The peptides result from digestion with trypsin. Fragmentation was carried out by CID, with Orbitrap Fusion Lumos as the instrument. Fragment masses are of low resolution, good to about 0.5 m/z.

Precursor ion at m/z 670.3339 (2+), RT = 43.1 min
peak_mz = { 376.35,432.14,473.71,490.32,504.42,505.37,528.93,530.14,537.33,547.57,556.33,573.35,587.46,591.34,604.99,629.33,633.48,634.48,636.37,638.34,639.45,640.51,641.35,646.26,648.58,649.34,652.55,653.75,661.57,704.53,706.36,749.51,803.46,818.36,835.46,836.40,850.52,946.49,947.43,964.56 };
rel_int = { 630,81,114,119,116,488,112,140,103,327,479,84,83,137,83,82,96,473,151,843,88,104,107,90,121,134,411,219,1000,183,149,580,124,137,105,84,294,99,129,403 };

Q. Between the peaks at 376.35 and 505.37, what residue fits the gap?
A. Measured gap 129.02 versus residue mass 129.04: a match to glutamate (E).

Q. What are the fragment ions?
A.
ion	m/z
y1 +K(+229.16)	376.35
y2 +E	505.37
y3 +E	634.48
y4 +D	749.51
y5 +T	850.52
y6 +N	964.56
y7^2 +F	556.33
b4	490.32
b5 +T	591.34
b6 +D	706.36
b7 +E	835.46
b5-18	573.35
b7-17	818.36
b8-18	946.49
b8-17	947.43
prec-18^2	661.57

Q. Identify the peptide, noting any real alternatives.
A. LDFNTDEEK(+229.16)
Estimated confidence: high
Other possibilities: n/a

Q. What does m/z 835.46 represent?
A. It is b7 at m/z 835.46: the first 7 residues (LDFNTDE), charge 1+.